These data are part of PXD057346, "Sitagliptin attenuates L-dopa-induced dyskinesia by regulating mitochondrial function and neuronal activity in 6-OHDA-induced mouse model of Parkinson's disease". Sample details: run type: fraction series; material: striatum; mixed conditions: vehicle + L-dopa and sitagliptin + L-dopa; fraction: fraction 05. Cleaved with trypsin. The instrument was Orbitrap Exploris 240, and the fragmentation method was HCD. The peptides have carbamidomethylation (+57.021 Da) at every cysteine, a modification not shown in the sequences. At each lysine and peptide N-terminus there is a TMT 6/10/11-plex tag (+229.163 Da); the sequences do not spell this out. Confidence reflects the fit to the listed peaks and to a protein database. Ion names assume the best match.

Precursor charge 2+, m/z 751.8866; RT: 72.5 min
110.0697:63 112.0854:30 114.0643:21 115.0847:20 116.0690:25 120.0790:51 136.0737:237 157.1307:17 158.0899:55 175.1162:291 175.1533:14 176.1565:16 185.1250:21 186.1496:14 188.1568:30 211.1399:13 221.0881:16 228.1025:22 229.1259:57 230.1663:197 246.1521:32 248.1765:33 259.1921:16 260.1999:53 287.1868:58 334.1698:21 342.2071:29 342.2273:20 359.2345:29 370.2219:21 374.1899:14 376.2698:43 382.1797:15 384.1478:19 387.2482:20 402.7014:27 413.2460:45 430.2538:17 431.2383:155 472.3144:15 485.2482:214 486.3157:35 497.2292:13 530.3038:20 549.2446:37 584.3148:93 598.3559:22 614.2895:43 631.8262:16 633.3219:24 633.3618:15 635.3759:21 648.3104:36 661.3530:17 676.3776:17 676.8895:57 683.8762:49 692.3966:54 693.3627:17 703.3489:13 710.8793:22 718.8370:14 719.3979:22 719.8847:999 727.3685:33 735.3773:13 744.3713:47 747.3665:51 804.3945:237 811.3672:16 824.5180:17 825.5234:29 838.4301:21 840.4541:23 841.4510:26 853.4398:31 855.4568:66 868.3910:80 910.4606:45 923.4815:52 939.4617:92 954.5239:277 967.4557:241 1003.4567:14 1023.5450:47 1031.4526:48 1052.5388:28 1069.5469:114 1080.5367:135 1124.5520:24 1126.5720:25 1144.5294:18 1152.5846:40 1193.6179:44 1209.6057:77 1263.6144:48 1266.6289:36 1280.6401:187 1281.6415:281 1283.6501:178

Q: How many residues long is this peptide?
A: 11 amino acid residues.

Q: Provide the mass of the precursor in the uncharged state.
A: The neutral mass is 1501.759 Da, from (m/z − 1.00728) × 2.

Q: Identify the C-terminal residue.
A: Arginine, symbol R.

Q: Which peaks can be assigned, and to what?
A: 175.1162 (y1) | 246.1521 (y2) | 359.2345 (y3) | 472.3144 (y4) | 635.3759 (y5) | 692.3966 (y6) | 855.4568 (y7) | 954.5239 (y8) | 1069.5469 (y9) | 287.1868 (b1) | 549.2446 (b3) | 648.3104 (b4) | 811.3672 (b5) | 868.3910 (b6) | 1031.4526 (b7) | 1144.5294 (b8) | 158.0899 (y1-NH3) | 229.1259 (y2-NH3) | 342.2071 (y3-NH3) | 838.4301 (y7-NH3) | 1152.5846 (y10-CH4SO) | 370.2219 (b2-CH4SO) | 485.2482 (b3-CH4SO) | 584.3148 (b4-CH4SO) | 804.3945 (b6-CH4SO) | 967.4557 (b7-CH4SO) | 1080.5367 (b8-CH4SO) | 1193.6179 (b9-CH4SO) | 259.1921 (a1) | 1003.4567 (a7) | 719.8847 (p-CH4SO^2) | 334.1698 (internal GYL) | 384.1478 (internal YGY) | 497.2292 (internal YGYL) | 112.0854 (immonium R-NH3) | 136.0737 (immonium Y) | 230.1663 (intact tag)

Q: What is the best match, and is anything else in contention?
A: GM[Oxidation]DVYGYLLAR
Probability: 0.99

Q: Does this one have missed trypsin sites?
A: No.

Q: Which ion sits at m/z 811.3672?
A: The annotation at m/z 811.3672 is b5, which stands for the first 5 residues (GMDVY), charge 1+.

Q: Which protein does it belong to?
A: Anaphase-promoting complex subunit 7 (Anapc7, Q9WVM3), residues 273 to 283.